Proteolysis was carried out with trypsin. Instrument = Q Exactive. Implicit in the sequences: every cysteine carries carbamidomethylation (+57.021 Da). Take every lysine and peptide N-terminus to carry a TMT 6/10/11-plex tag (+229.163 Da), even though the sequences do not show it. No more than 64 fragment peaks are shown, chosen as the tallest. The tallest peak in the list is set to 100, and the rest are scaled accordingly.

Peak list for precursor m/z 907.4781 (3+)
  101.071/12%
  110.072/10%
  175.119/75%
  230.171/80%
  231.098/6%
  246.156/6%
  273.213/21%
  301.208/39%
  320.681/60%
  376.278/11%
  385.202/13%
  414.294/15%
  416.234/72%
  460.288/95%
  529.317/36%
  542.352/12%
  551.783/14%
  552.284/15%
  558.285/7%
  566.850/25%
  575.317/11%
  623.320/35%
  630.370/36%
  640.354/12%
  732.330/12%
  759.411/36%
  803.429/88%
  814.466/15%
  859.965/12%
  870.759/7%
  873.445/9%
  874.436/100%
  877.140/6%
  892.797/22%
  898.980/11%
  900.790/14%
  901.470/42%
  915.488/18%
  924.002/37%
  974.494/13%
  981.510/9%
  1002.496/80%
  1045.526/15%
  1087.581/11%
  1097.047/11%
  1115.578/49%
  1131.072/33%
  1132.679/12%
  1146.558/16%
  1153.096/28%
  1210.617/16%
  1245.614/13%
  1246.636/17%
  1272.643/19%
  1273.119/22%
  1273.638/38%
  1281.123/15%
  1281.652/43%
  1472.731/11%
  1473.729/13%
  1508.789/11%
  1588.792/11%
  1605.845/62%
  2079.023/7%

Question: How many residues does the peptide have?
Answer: Length: 20 residues.

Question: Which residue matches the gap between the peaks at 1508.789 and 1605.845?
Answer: The two peaks differ by 97.056; this matches proline (P), residue mass 97.053.

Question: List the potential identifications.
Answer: ADLTEDQLPSCESLKDTIAR [99%]

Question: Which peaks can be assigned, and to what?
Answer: imm(Q) 101.07 | y1 175.12 | whole tag 230.17 | internal TE 231.10 | y2 246.16 | a1 273.21 | b1 301.21 | b2 416.23 | y4 460.29 | b3 529.32 | y5-NH3 558.29 | y8 2+ 566.85 | y5 575.32 | b4 630.37 | b5 759.41 | y12 2+ 803.43 | y13 2+ 859.97 | b6 874.44 | precursor-H2O 3+ 901.47 | y14-NH3 2+ 915.49 | y14 2+ 924.00 | a7 974.49 | y15 2+ 981.51 | b7 1002.50 | a8 1087.58 | b8 1115.58 | b16 2+ 1131.07 | y8 1132.68 | y18 2+ 1153.10 | y19 2+ 1210.62 | b10-H2O 1281.65 | y11 1508.79 | y12 1605.85

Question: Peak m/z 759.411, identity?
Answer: m/z 759.411, ion b5, the first 5 residues (ADLTE), charge 1+.

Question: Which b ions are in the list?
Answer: b1, b2, b3, b4, b5, b6, b7, b8 and b16.

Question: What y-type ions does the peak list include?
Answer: y1, y2, y4, y5, y8, y11, y12, y13, y14, y15, y18 and y19.

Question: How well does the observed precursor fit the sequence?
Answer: theoretical_mz=907.4774; error=+0.8 ppm.